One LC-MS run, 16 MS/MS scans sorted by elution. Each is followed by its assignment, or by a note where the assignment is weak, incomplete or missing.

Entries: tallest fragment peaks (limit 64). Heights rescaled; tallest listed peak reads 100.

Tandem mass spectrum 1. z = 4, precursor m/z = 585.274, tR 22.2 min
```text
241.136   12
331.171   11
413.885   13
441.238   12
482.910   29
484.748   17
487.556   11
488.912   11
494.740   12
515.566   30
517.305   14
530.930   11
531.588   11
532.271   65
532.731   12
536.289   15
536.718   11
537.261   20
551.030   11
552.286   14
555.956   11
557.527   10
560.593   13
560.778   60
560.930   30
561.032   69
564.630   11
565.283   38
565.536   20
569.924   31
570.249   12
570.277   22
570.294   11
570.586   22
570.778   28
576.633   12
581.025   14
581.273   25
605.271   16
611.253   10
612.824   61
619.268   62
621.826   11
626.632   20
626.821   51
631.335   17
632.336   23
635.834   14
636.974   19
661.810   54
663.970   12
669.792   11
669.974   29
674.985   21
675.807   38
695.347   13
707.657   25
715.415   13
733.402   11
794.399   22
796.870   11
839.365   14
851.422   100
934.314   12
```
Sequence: SSRPIRDS[+79.9663]SGNLHGYVAEGGAK, probability 55% / SSRPIRDSS[+79.9663]GNLHGYVAEGGAK, probability 30% / S[+79.9663]SRPIRDSSGNLHGYVAEGGAK, probability 5%
Positional isomers that this scan does not fully resolve.
Ions assigned (first sequence):
| m/z | ion |
|---|---|
| 331.171 | b3 |
| 441.238 | b8-H3PO4++ |
| 484.748 | b9-H3PO4++ |
| 494.740 | y10++ |
| 515.566 | b14+++ |
| 532.271 | y6 |
| 560.778 | prec-H3PO4++++ |
| 561.032 | prec-H3PO4++++ M+1 |
| 569.924 | b15+++ |
| 570.277 | b11-H3PO4++ |
| 570.778 | b11-H3PO4++ M+1 |
| 581.025 | prec-NH3++++ |
| 581.273 | prec-NH3++++ M+1 |
| 619.268 | b11++ |
| 626.632 | b17+++ |
| 626.821 | b12-H3PO4++ |
| 631.335 | y7 |
| 669.974 | y19+++ |
| 675.807 | b12++ |
| 695.347 | b13-H3PO4++ |
| 707.657 | b20+++ |
| 794.399 | y8 |
| 851.422 | y9 |

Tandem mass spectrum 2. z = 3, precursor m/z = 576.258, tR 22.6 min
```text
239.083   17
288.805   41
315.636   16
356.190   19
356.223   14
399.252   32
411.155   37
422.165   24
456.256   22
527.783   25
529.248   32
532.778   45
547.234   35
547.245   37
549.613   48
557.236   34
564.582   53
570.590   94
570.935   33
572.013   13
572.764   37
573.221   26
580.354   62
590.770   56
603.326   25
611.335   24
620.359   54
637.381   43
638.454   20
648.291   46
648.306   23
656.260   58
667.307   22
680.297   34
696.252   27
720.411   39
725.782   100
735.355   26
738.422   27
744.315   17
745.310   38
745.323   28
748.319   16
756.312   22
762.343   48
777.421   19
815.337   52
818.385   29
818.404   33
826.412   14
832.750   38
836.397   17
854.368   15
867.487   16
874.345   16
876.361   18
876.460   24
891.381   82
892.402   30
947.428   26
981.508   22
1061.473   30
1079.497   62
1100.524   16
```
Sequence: RLQS[+79.9663]IGTENTEENR, probability 99%
Explained intensity: 44%
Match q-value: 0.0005
Ions assigned:
| m/z | ion |
|---|---|
| 547.234 | b4-H2O |
| 547.245 | y4 |
| 570.590 | prec-NH3+++ |
| 572.764 | y10-H2O++ |
| 580.354 | b5-H3PO4 |
| 590.770 | b10++ |
| 637.381 | b6-H3PO4 |
| 648.291 | y5 |
| 656.260 | y11-H2O++ |
| 680.297 | y12-H3PO4++ |
| 735.355 | b6 |
| 738.422 | b7-H3PO4 |
| 744.315 | y6-H2O |
| 745.310 | y6-NH3 |
| 762.343 | y6 |
| 818.385 | b7-H2O |
| 836.397 | b7 |
| 874.345 | y7-NH3 |
| 891.381 | y7 |
| 947.428 | b8-H2O |
| 981.508 | b9-H3PO4 |
| 1061.473 | b9-H2O |
| 1079.497 | b9 |

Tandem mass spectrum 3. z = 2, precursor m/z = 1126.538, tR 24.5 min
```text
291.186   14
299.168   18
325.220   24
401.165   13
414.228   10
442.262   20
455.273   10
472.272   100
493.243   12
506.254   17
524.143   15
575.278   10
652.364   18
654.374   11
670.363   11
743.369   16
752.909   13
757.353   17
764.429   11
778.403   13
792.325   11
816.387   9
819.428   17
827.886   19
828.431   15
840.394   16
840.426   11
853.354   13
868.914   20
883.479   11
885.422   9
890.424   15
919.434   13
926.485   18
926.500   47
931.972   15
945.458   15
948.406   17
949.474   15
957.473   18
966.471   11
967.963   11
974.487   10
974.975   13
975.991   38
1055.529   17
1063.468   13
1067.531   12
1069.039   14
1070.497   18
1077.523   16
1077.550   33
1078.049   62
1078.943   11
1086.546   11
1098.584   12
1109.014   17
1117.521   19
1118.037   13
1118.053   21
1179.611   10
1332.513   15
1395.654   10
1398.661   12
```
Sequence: SSEPVKETVQTTQS[+79.9663]PTPVEK, probability 65% / SSEPVKETVQTTQSPT[+79.9663]PVEK, probability 10% / SSEPVKETVQT[+79.9663]TQSPTPVEK, probability 5% / SSEPVKETVQTT[+79.9663]QSPTPVEK, probability 5%
Positional isomers that this scan does not fully resolve.
Ions assigned (first sequence):
| m/z | ion |
|---|---|
| 325.220 | int(PVK) |
| 401.165 | b4 |
| 472.272 | y4 |
| 652.364 | y6-H2O |
| 654.374 | int(PVKETV) |
| 670.363 | y6 |
| 757.353 | b7 |
| 840.394 | b15++ |
| 840.426 | b8-H2O |
| 890.424 | b17-H3PO4++ |
| 948.406 | y8-NH3 |
| 957.473 | b9 |
| 966.471 | y17-NH3++ |
| 974.975 | y17++ |
| 1067.531 | b10-H2O |
| 1077.550 | prec-H3PO4++ |
| 1078.049 | prec-H3PO4++ M+1 |
| 1117.521 | prec-H2O++ |
| 1118.037 | prec-NH3++ |
| 1398.661 | b13-NH3 |

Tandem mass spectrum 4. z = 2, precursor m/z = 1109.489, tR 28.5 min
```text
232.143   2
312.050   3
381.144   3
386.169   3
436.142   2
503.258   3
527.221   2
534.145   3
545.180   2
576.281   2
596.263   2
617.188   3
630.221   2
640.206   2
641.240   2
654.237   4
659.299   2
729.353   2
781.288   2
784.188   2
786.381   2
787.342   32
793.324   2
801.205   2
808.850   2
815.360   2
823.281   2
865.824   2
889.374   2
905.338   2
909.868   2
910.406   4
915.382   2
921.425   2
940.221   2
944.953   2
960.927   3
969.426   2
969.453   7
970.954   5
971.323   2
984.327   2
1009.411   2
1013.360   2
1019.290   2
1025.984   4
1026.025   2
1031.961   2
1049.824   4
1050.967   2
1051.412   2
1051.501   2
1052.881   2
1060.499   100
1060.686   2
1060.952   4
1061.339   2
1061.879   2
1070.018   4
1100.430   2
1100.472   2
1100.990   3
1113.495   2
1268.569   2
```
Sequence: S[+79.9663]LPREESAGAAPGEGPEGVDGR, probability 90%
Explained intensity: 47%
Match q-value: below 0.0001
Ions assigned:
| m/z | ion |
|---|---|
| 232.143 | y2 |
| 503.258 | y5 |
| 729.353 | y7 |
| 786.381 | y8 |
| 944.953 | b20-H3PO4++ |
| 960.927 | y20-NH3++ |
| 969.453 | y20++ |
| 1025.984 | y21++ |
| 1051.501 | b11-H3PO4 |
| 1060.499 | prec-H3PO4++ |
| 1100.472 | prec-H2O++ |
| 1100.990 | prec-NH3++ |
| 1268.569 | y14 |

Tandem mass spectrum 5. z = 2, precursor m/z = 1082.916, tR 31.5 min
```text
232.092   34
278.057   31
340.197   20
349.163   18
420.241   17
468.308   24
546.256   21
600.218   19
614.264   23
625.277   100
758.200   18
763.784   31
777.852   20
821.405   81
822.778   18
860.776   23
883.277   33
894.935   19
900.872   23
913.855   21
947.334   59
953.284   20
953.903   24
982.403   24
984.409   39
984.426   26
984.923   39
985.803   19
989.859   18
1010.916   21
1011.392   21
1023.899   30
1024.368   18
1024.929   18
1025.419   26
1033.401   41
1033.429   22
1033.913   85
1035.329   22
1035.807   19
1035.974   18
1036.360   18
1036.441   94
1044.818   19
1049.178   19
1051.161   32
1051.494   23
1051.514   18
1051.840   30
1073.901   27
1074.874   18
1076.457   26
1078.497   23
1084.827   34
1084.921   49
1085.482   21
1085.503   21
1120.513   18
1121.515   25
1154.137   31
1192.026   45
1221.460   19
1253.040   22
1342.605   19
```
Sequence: GSGSGGSGSDS[+79.9663]EPDSPVFEDSK, probability 35% / GSGSGGSGS[+79.9663]DSEPDSPVFEDSK, probability 10% / GSGSGGS[+79.9663]GSDSEPDSPVFEDSK, probability 5%
Positional isomers that this scan does not fully resolve.
Ions assigned (first sequence):
| m/z | ion |
|---|---|
| 625.277 | y5 |
| 821.405 | y7 |
| 947.334 | b12-H3PO4 |
| 1033.913 | prec-H3PO4++ |
| 1073.901 | prec-H2O++ |
| 1120.513 | y10 |

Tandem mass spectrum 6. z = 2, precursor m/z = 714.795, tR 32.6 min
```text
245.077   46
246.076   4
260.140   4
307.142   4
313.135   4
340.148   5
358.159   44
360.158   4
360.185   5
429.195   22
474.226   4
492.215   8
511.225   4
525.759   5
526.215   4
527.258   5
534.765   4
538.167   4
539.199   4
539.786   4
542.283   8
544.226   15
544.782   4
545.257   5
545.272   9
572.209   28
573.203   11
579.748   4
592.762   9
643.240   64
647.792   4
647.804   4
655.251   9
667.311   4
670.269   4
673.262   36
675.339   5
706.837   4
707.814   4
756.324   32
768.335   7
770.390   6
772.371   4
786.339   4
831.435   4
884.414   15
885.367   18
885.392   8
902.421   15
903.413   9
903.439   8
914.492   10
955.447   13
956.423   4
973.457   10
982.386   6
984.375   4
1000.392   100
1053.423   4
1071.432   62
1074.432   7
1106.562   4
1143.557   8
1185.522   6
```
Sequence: DELADEIANSS[+79.9663]GK, probability 65% / DELADEIANS[+79.9663]SGK, probability 35%
Positional isomers that this scan does not fully resolve.
Ions assigned (first sequence):
| m/z | ion |
|---|---|
| 245.077 | b2 |
| 340.148 | b3-H2O |
| 358.159 | b3 |
| 360.185 | y4-H3PO4 |
| 429.195 | b4 |
| 474.226 | y5-H3PO4 |
| 526.215 | b5-H2O |
| 544.226 | b5 |
| 545.272 | y6-H3PO4 |
| 572.209 | y5 |
| 592.762 | y11++ |
| 643.240 | y6 |
| 655.251 | b6-H2O |
| 673.262 | b6 |
| 756.324 | y7 |
| 768.335 | b7-H2O |
| 786.339 | b7 |
| 885.367 | y8 |
| 902.421 | y9-H3PO4 |
| 973.457 | y10-H3PO4 |
| 982.386 | y9-H2O |
| 1000.392 | y9 |
| 1053.423 | y10-H2O |
| 1071.432 | y10 |

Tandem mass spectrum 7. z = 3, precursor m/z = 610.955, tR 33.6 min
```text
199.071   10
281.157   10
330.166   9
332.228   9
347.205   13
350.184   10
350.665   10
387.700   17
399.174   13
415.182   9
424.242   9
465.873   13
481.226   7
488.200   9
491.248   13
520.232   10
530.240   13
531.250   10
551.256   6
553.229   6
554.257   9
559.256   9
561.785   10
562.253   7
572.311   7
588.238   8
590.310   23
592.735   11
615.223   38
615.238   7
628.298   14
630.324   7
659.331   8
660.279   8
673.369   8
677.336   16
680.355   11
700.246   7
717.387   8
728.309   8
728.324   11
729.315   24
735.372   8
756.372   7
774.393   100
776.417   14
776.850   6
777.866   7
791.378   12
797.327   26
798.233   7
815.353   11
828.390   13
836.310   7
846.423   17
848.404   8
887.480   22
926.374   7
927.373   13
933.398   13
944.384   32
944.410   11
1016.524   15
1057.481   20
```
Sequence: RSS[+79.9663]GFISELPSEEGKK, probability 50% / RS[+79.9663]SGFISELPSEEGKK, probability 45%
Positional isomers that this scan does not fully resolve.
Ions assigned (first sequence):
| m/z | ion |
|---|---|
| 330.166 | y6-H2O++ |
| 332.228 | y3 |
| 387.700 | y7++ |
| 399.174 | b7-H2O++ |
| 520.232 | b9-H2O++ |
| 572.311 | y5-H2O |
| 590.310 | y5 |
| 615.223 | b5 |
| 630.324 | b6-H3PO4 |
| 659.331 | y6-H2O |
| 677.336 | y6 |
| 728.309 | b6 |
| 774.393 | y7 |
| 797.327 | b7-H2O |
| 815.353 | b7 |
| 846.423 | b8-H3PO4 |
| 887.480 | y8 |
| 926.374 | b8-H2O |
| 927.373 | b8-NH3 |
| 944.384 | b8 |
| 1016.524 | y9 |
| 1057.481 | b9 |

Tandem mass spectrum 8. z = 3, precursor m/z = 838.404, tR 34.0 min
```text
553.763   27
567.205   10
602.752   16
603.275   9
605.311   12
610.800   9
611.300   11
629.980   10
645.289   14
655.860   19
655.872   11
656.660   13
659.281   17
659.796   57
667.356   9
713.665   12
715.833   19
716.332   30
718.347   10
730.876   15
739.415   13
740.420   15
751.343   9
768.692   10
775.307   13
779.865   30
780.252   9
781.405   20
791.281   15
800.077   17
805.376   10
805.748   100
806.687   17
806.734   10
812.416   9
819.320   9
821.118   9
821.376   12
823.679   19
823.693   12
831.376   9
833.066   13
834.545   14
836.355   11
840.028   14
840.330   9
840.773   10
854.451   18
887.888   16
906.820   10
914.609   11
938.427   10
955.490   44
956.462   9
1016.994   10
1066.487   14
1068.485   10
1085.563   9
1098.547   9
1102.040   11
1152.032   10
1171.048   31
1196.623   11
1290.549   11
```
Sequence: VLAT[+79.9663]EDRSDHLIQTDTVNLHR, probability 50% / VLATEDRS[+79.9663]DHLIQTDTVNLHR, probability 50%
Positional isomers that this scan does not fully resolve.
Ions assigned (first sequence):
| m/z | ion |
|---|---|
| 553.763 | b10-H3PO4++ |
| 602.752 | b10++ |
| 611.300 | b6-H3PO4 |
| 715.833 | b12++ |
| 716.332 | b12++ M+1 |
| 730.876 | b13-H3PO4++ |
| 739.415 | y6 |
| 779.865 | b13++ |
| 781.405 | y13++ |
| 805.748 | prec-H3PO4+++ |
| 821.376 | b14-H2O++ |
| 854.451 | y7 |
| 887.888 | b15++ |
| 938.427 | b16++ |
| 955.490 | y8 |
| 1102.040 | y19-H3PO4++ |
| 1196.623 | y10 |

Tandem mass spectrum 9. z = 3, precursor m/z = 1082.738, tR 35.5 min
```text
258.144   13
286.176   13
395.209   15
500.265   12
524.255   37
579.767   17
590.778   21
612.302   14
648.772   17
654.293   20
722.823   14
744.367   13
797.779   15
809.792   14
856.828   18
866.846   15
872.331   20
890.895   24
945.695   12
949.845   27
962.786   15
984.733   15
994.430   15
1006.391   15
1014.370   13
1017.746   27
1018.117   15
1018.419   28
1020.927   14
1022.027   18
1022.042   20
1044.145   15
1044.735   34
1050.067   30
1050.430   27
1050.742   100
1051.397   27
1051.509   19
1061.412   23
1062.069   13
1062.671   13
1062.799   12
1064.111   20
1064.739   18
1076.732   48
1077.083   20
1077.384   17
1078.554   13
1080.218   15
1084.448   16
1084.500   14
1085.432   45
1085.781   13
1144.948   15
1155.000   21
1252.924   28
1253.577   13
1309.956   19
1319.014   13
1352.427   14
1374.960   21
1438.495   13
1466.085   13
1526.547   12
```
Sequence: VSALEEDM[+15.9949]DDVES[+79.9663]S[+79.9663]EEEEEEDEKLER, probability 55%
Ions assigned:
| m/z | ion |
|---|---|
| 258.144 | b3 |
| 395.209 | y6++ |
| 500.265 | b5 |
| 524.255 | y8++ |
| 579.767 | y9-H2O++ |
| 856.828 | y13-H2O++ |
| 1006.391 | b9 |
| 1050.067 | prec-H3PO4+++ |
| 1076.732 | prec-H2O+++ |
| 1438.495 | y22++ |

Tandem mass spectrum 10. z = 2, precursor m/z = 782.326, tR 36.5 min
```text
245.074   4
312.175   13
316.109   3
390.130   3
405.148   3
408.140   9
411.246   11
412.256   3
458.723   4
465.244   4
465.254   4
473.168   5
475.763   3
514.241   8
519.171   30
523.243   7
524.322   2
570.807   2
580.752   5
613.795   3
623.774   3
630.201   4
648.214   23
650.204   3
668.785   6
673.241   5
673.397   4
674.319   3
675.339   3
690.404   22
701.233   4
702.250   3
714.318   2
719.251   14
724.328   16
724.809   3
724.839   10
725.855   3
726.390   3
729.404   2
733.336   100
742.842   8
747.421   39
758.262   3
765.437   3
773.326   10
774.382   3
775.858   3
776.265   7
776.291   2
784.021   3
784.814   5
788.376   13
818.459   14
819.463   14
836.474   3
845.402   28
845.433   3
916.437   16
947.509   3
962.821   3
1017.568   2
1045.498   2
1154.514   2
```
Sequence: [-17.0265]-QEYDEAGPS[+79.9663]IVHR, probability 99%
Explained intensity: 71%
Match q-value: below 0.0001
Ions assigned:
| m/z | ion |
|---|---|
| 245.074 | int(DE) |
| 312.175 | y2 |
| 390.130 | int(EYD-H2O) |
| 408.140 | int(EYD) |
| 411.246 | y3 |
| 458.723 | y8++ |
| 514.241 | y9-H2O++ |
| 519.171 | b4 |
| 523.243 | y9++ |
| 524.322 | y4 |
| 580.752 | y10++ |
| 630.201 | b5-H2O |
| 648.214 | b5 |
| 690.404 | y6-H3PO4 |
| 701.233 | b6-H2O |
| 719.251 | b6 |
| 733.336 | prec-H3PO4++ |
| 747.421 | y7-H3PO4 |
| 758.262 | b7-H2O |
| 773.326 | prec-H2O++ |
| 776.265 | b7 |
| 788.376 | y6 |
| 818.459 | y8-H3PO4 |
| 845.402 | y7 |
| 916.437 | y8 |
| 947.509 | y9-H3PO4 |

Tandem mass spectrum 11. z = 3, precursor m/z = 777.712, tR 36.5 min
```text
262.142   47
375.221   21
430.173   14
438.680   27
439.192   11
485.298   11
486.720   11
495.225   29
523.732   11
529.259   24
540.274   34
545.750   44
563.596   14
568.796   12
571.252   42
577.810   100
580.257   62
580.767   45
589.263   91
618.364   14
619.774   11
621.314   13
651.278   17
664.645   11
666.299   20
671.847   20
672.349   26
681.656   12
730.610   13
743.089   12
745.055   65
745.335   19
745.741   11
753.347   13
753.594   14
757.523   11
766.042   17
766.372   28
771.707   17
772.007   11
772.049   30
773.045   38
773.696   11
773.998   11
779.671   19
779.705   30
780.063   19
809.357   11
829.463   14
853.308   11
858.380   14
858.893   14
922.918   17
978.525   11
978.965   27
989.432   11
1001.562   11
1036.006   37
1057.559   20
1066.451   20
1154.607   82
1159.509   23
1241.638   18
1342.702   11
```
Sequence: KDS[+79.9663]LGAHSITSPGGNNVQLIDK, probability 75% / KDSLGAHS[+79.9663]ITSPGGNNVQLIDK, probability 15%
Positional isomers that this scan does not fully resolve.
Ions assigned (first sequence):
| m/z | ion |
|---|---|
| 262.142 | y2 |
| 375.221 | y3 |
| 430.173 | b8-NH3++ |
| 438.680 | b8++ |
| 486.720 | b9-NH3++ |
| 495.225 | b9++ |
| 540.274 | b11-H3PO4++ |
| 545.750 | b10++ |
| 568.796 | y11-H2O++ |
| 577.810 | y11++ |
| 580.257 | b11-H2O++ |
| 589.263 | b11++ |
| 621.314 | y12++ |
| 666.299 | b13++ |
| 671.847 | y13++ |
| 672.349 | y13++ M+1 |
| 745.055 | prec-H3PO4+++ |
| 771.707 | prec-H2O+++ |
| 772.049 | prec-NH3+++ |
| 829.463 | y7 |
| 858.380 | b17++ |
| 978.965 | b19++ |
| 989.432 | b9 |
| 1036.006 | y20-NH3++ |
| 1057.559 | y10 |
| 1154.607 | y11 |
| 1159.509 | b11-H2O |
| 1241.638 | y12 |
| 1342.702 | y13 |

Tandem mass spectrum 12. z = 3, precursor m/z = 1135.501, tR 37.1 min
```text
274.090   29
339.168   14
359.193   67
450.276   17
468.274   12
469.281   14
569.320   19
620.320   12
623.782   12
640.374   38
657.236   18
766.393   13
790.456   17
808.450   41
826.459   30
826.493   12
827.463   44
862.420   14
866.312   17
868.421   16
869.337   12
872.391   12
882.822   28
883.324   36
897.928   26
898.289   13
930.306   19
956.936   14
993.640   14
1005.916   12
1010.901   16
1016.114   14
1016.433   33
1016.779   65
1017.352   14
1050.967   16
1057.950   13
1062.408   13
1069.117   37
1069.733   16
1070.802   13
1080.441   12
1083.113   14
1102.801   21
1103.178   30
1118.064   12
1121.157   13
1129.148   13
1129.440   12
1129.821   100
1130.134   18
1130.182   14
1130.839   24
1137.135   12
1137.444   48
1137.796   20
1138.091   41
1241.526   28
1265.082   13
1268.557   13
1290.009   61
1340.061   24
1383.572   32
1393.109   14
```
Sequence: TVGTPIASVPGSTNTGTVPGSEKDS[+79.9663]DSM[+15.9949]ETEEK, probability 40% / TVGTPIASVPGSTNTGTVPGS[+79.9663]EKDSDSM[+15.9949]ETEEK, probability 10%
Positional isomers that this scan does not fully resolve.
Ions assigned (first sequence):
| m/z | ion |
|---|---|
| 359.193 | b4 |
| 468.274 | int(PIASV) |
| 569.320 | b6 |
| 640.374 | b7 |
| 808.450 | b9-H2O |
| 826.459 | b9 |
| 869.337 | y7 |
| 882.822 | y15++ |
| 883.324 | y15++ M+1 |
| 1129.821 | prec-NH3+++ |
| 1268.557 | b26++ |
| 1290.009 | y24++ |

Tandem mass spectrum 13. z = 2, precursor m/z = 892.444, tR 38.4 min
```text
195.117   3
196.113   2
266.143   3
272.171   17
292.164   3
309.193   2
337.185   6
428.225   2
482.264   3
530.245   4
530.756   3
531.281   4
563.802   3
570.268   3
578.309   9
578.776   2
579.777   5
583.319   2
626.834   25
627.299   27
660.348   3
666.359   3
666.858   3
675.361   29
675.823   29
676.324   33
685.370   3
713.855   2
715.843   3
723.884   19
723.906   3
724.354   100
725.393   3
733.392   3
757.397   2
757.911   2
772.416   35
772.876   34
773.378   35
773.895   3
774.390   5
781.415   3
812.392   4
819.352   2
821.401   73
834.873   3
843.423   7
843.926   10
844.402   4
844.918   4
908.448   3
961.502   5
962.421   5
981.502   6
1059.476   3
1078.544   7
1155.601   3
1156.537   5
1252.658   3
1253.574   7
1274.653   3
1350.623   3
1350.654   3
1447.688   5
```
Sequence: AAPPPPPPPPPLESS[+79.9663]PR, probability 90% / AAPPPPPPPPPLES[+79.9663]SPR, probability 10%
Positional isomers that this scan does not fully resolve.
Explained intensity: 83%
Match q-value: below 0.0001
Ions assigned (first sequence):
| m/z | ion |
|---|---|
| 272.171 | y2 |
| 292.164 | int(PPP) |
| 309.193 | a4 |
| 337.185 | b4 |
| 428.225 | y4-H3PO4 |
| 530.245 | y9++ |
| 570.268 | y10-NH3++ |
| 578.309 | y11-H3PO4++ |
| 578.776 | y10++ |
| 583.319 | int(PPPPPP) |
| 626.834 | y12-H3PO4++ |
| 627.299 | y11++ |
| 675.361 | y13-H3PO4++ |
| 675.823 | y12++ |
| 676.324 | y12++ M+1 |
| 715.843 | y13-NH3++ |
| 723.884 | y14-H3PO4++ |
| 724.354 | y13++ |
| 725.393 | b8 |
| 772.416 | y15-H3PO4++ |
| 772.876 | y14++ |
| 773.378 | y14++ M+1 |
| 812.392 | y15-H2O++ |
| 821.401 | y15++ |
| 961.502 | y9-H3PO4 |
| 962.421 | y8 |
| 1059.476 | y9 |
| 1155.601 | y11-H3PO4 |
| 1156.537 | y10 |
| 1252.658 | y12-H3PO4 |
| 1253.574 | y11 |
| 1350.654 | y12 |
| 1447.688 | y13 |

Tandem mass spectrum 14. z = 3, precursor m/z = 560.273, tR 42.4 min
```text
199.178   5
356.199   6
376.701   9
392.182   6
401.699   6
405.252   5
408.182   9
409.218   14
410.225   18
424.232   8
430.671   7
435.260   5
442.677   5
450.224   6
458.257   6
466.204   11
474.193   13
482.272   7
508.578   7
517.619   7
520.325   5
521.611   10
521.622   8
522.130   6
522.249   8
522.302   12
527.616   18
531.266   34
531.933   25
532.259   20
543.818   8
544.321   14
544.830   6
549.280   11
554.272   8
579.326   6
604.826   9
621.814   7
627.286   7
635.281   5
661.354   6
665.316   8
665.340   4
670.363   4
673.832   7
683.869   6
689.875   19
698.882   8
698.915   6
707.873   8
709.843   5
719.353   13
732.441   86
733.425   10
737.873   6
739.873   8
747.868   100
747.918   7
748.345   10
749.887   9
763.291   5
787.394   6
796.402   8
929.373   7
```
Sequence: SPGPSS[+79.9663]PKEPLLFSR, probability 80% / SPGPS[+79.9663]SPKEPLLFSR, probability 20%
Positional isomers that this scan does not fully resolve.
Ions assigned (first sequence):
| m/z | ion |
|---|---|
| 408.182 | b5-H2O |
| 409.218 | y3 |
| 474.193 | b9++ |
| 522.302 | y4 |
| 527.616 | prec-H3PO4+++ |
| 531.266 | y14+++ |
| 543.818 | y9++ |
| 554.272 | prec-H2O+++ |
| 627.286 | b12-NH3++ |
| 670.363 | y12-H3PO4++ |
| 698.882 | y13-H3PO4++ |
| 719.353 | y12++ |
| 732.441 | y6 |
| 747.868 | y13++ |
| 787.394 | y14-H2O++ |
| 796.402 | y14++ |
| 929.373 | b9-H2O |

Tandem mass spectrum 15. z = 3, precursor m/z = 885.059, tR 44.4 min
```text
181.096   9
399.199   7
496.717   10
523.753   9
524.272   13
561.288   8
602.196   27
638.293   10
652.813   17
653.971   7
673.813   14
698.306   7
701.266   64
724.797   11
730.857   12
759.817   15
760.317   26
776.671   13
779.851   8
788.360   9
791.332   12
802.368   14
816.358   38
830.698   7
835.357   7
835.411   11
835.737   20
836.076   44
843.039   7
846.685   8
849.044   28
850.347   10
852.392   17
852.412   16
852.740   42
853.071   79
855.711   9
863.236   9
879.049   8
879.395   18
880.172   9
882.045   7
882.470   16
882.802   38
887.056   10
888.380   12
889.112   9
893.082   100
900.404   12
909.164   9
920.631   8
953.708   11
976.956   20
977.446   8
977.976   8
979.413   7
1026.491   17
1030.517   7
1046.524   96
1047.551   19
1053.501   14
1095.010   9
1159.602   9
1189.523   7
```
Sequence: RSY[+79.9663]DVPPPPMEPDHPFYSNISK, probability 55%
Ions assigned:
| m/z | ion |
|---|---|
| 496.717 | b8++ |
| 602.196 | b4 |
| 652.813 | y11++ |
| 701.266 | b5 |
| 852.412 | prec-H3PO4+++ |
| 852.740 | prec-H3PO4+++ M+1 |
| 853.071 | prec-H3PO4+++ M+2 |
| 879.049 | prec-H2O+++ |
| 879.395 | prec-NH3+++ |
| 976.956 | y17++ |
| 1026.491 | y18++ |

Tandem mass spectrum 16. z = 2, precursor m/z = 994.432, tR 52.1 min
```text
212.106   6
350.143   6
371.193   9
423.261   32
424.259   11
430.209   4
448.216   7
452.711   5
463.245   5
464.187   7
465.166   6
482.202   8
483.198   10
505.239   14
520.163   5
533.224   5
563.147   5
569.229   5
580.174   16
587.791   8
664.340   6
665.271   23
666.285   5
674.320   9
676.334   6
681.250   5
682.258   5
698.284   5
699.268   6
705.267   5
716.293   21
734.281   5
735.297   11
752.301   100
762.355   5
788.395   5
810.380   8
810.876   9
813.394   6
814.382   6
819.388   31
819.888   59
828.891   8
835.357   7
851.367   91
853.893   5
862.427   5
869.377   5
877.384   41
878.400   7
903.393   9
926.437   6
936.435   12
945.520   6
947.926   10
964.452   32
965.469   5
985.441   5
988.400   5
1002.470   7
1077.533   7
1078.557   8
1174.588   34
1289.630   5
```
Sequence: FSPNSS[+79.9663]NPIIVSC[+57.0215]GWDK, probability 75% / FSPNS[+79.9663]SNPIIVSC[+57.0215]GWDK, probability 20%
Positional isomers that this scan does not fully resolve.
Ions assigned (first sequence):
| m/z | ion |
|---|---|
| 430.209 | y3-H2O |
| 448.216 | y3 |
| 505.239 | y4 |
| 580.174 | int(PNSS[+79.9663]N) |
| 587.791 | y10++ |
| 665.271 | y5 |
| 716.293 | b7-H3PO4 |
| 734.281 | y6-H2O |
| 752.301 | y6 |
| 851.367 | y7 |
| 877.384 | y15++ |
| 926.437 | b9-H3PO4 |
| 964.452 | y8 |
| 1077.533 | y9 |
| 1174.588 | y10 |

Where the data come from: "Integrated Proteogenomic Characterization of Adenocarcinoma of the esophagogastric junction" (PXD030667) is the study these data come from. Derived from Homo sapiens. The enzyme used for digestion was trypsin. Tandem mass spectra were obtained on autoflex.